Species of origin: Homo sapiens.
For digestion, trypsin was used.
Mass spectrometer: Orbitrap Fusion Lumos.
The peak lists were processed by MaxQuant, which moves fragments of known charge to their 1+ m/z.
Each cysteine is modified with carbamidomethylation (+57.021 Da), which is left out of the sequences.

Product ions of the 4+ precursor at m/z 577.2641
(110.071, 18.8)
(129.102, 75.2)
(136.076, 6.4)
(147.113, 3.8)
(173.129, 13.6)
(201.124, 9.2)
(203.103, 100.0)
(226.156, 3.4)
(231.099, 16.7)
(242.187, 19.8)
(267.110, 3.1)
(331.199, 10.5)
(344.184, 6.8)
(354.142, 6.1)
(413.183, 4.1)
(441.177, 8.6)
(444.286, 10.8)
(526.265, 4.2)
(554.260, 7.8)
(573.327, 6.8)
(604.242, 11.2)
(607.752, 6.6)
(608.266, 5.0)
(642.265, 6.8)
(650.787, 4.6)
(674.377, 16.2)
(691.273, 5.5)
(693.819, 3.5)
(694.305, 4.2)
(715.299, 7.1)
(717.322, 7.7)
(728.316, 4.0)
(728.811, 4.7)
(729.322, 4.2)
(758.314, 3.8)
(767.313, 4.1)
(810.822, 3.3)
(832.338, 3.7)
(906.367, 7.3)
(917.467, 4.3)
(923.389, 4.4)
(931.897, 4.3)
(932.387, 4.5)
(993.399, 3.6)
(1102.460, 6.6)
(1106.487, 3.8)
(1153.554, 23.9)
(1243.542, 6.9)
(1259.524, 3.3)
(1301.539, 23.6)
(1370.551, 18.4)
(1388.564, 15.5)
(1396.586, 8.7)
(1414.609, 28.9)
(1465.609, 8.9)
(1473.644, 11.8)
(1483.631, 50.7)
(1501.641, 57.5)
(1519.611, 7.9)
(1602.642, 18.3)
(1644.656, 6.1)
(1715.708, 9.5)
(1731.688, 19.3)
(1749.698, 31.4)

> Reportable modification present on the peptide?
Modifications to report: none.

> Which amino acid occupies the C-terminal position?
Serine, symbol S.

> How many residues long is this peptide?
The peptide is 21 residues long.

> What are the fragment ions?
m/z 203.103: y2 +PS
m/z 331.199: y3 +K
m/z 444.286: y4 +L
m/z 573.327: y5 +E
m/z 674.377: y6 +T
m/z 201.124: b2 +LS
m/z 554.260: b5 +SEH
m/z 717.322: b6 +Y
m/z 1106.487: b10
m/z 1243.542: b11 +H
m/z 650.787: b12^2+ +G
m/z 1414.609: b13 +N
m/z 1501.641: b14 +S
m/z 931.897: b17^2+ +MTE
m/z 642.265: b12-NH3^2+
m/z 1396.586: b13-H2O
m/z 1483.631: b14-H2O
m/z 1715.708: b16-H2O
m/z 923.389: b17-NH3^2+
m/z 173.129: a2
m/z 526.265: a5
m/z 1473.644: a14
m/z 226.156: int. KP
m/z 231.099: int. TE
m/z 242.187: int. LK
m/z 267.110: int. EH
m/z 344.184: int. TEL
m/z 354.142: int. SEH
m/z 441.177: int. SSEH
m/z 110.071: imm H
m/z 136.076: imm Y

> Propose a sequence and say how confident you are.
LSSEHYSSQSHGNSMTELKPS (prob. 99%)

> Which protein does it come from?
AF4/FMR2 family member 4 (AFF4, Q9UHB7), residues 270 to 290.

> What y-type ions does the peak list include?
y2, y3, y4, y5 and y6.